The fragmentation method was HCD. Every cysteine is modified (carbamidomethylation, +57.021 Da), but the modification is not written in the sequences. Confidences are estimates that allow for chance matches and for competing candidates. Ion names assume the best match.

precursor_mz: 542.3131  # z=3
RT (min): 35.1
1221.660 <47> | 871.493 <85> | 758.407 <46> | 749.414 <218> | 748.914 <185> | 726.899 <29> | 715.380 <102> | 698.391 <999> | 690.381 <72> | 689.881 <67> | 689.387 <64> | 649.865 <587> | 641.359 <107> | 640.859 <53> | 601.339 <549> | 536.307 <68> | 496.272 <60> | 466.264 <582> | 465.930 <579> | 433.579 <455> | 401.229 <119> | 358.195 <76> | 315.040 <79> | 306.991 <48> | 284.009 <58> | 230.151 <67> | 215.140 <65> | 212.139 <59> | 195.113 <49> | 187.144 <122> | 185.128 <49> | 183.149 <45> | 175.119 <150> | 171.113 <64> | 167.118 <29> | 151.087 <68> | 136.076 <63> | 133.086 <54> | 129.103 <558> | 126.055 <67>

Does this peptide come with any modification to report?
Negative.

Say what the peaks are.
175.12 = y1, 715.38 = y6, 358.20 = y6^2+, 496.27 = y8^2+, 601.34 = y10^2+, 649.87 = y11^2+, 433.58 = y11^3+, 698.39 = y12^2+, 465.93 = y12^3+, 748.91 = y13^2+, 230.15 = b2, 640.86 = y11-H2O^2+, 641.36 = y11-NH3^2+, 689.39 = y12-H2O^2+, 689.88 = y12-NH3^2+, 212.14 = b2-H2O, 536.31 = p-H2O^3+, 167.12 = int(PP-CO), 195.11 = int(PP), 136.08 = imm Y, 466.26 = y12^3+ iso1, 690.38 = y12-NH3^2+ iso1, 749.41 = y13^2+ iso1

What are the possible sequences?
- KTPPPLYLPTEGRR [0.99]